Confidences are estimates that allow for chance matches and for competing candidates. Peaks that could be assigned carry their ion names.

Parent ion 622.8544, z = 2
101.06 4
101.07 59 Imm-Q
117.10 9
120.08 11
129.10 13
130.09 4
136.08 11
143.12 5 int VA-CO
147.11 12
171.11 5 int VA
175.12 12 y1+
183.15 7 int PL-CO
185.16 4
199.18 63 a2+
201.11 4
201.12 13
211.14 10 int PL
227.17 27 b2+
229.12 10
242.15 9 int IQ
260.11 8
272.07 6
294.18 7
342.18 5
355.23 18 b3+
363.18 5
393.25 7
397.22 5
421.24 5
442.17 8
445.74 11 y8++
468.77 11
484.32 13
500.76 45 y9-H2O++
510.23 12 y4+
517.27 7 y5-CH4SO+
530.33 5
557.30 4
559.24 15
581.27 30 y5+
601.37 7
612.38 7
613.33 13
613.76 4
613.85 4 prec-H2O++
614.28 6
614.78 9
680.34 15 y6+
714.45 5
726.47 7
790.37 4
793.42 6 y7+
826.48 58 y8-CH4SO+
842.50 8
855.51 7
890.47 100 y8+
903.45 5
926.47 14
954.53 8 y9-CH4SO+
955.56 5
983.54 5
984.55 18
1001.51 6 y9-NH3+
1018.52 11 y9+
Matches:
1. LIQPLVATM[+15.9949]SR	confident
Mods: oxidation on M9
Theoretical neutral mass: 1243.6958 Da
Matched intensity: 62%
Order not shown by the fragments: T8-S10

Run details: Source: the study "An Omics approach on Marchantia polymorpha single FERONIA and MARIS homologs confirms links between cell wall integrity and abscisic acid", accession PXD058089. The sample was obtained from Marchantia polymorpha. Experimental condition: run type: fraction series; material: thallus with rhizoids; pooled conditions: Tak-1, Tak-2, Mpfer-1, Mpmri-1; extract: strong cation exchange fractionation; fraction: SCX fraction 5. Digestion protease: trypsin. Spectra were acquired by HCD fragmentation; the instrument was Q Exactive Plus.